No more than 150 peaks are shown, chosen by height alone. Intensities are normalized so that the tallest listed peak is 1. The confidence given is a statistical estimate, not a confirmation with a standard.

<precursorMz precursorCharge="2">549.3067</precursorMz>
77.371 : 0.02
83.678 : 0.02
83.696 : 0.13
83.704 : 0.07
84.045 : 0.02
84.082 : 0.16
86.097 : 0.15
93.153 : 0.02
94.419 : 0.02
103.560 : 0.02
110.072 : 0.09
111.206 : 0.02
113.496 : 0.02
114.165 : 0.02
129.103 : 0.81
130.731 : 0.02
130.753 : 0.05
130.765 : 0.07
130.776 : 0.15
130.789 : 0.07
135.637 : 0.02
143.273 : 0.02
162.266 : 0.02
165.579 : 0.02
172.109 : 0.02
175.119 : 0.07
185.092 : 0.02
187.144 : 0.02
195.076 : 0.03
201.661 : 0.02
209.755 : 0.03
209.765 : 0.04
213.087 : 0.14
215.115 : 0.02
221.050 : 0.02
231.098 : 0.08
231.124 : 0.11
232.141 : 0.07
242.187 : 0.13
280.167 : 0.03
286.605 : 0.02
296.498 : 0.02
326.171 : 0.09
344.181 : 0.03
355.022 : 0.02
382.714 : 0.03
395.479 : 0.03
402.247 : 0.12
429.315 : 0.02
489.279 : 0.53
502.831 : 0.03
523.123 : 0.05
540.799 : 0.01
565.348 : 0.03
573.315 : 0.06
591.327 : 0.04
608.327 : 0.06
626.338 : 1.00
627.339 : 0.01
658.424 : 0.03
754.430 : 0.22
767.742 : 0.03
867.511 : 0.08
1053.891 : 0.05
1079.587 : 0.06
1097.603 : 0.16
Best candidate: ETLKHSGIGR - 0.99
PTMs: none | Precursor error: -0.1 ppm | Backbone bonds with an ion: 7 of 9 | Protein: Protein IWS1 homolog (IWS1, Q96ST2) | Location: 650-659 | Species: Homo sapiens | Measured neutral mass: 1096.599 Da | Residues the ladder does not order: E1-T2, G7-I8
Matched peaks:
ion	m/z
imm. E-H2O	84.05
imm. K-NH3	84.08
imm. L/I	86.10
imm. H	110.07
y_1	175.12
b_2-H2O	213.09
y_2-NH3	215.12
b_2	231.10
y_2	232.14
internal LK	242.19
b_3-H2O	326.17
b_3	344.18
y_4	402.25
y_5	489.28
precursor-NH3++	540.80
b_5-H2O	591.33
y_6-H2O	608.33
y_6	626.34
y_6 M+1	627.34
y_7	754.43
y_8	867.51
precursor	1097.60

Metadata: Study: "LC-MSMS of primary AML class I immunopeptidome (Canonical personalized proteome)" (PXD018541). Origin (species): Homo sapiens. Sample details: material: leukemic blasts; clinical group: acute myeloid leukemia; extract: MHC class I peptides. Take into account that no protease digestion was applied to these peptides. The measurements were made on Q Exactive HF.